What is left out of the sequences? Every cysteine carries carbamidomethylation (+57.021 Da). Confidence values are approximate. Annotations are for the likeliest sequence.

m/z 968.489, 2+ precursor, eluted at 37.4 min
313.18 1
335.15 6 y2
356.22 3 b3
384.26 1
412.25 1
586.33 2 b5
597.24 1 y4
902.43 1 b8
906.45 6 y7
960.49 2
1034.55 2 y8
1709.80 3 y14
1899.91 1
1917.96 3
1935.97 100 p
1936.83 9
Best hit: ILEMVNSDKPVIFDCR
Estimated probability: 90%
Chemical formula: C84H138N22O26S2
Calculated monoisotopic mass: 1934.9594 Da
Taxon: Caulobacter vibrioides
Order not shown by the fragments: M4-V5, N6-D8, P10-I12, F13-D14, C15-R16

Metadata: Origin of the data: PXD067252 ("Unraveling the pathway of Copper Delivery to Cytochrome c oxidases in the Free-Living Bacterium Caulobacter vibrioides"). The sample was obtained from Caulobacter vibrioides NA1000. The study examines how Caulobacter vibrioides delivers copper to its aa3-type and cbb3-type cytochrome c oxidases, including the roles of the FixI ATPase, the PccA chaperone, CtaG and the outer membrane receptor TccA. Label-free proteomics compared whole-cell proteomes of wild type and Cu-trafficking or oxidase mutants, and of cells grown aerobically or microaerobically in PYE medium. Sample details: strain: NA1000; material: whole cells. The enzyme used for digestion was trypsin. Instrument | timsTOF Pro.